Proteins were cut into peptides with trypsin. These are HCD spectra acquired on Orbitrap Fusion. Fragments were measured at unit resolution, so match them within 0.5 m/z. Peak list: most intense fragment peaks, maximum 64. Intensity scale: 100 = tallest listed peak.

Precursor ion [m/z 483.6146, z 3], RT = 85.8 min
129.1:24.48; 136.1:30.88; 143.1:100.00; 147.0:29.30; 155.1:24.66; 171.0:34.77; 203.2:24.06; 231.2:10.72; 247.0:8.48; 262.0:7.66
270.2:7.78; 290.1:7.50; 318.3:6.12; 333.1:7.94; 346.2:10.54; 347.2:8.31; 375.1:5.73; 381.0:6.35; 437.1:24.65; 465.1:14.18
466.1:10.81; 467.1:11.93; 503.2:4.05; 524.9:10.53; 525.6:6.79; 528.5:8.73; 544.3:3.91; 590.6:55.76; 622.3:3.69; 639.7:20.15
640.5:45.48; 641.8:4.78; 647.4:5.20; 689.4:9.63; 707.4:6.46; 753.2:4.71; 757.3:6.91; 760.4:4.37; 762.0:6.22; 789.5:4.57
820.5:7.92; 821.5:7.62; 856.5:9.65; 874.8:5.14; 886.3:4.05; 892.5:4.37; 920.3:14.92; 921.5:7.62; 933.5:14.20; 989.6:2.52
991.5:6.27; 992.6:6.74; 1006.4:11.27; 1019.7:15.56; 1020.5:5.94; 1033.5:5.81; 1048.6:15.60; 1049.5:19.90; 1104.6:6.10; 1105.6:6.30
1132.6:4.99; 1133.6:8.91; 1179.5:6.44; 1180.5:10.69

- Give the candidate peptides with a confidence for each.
  AVVMDLLRQYLK (confidence 99%)

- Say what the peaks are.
  129.1 is y(1)-H2O, 136.1 is Imm-Y, 143.1 is a(2), 147.0 is y(1), 171.0 is b(2), 270.2 is b(3), 467.1 is y(7)²⁺, 524.9 is y(8)²⁺, 590.6 is y(9)²⁺, 639.7 is y(10)²⁺, 689.4 is y(11)²⁺ or y(5)-H2O, 707.4 is y(5), 820.5 is y(6), 933.5 is y(7), 1048.6 is y(8), 1179.5 is y(9)

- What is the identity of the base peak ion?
  The peak at m/z 143.1 is the ion a(2), which here means the first 2 residues (AV), charge 1+, minus CO.

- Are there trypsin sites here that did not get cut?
  1, on the C-terminal side of R8.

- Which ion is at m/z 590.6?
  m/z 590.6, ion y(9)²⁺, the last 9 residues (MDLLRQYLK), charge 2+.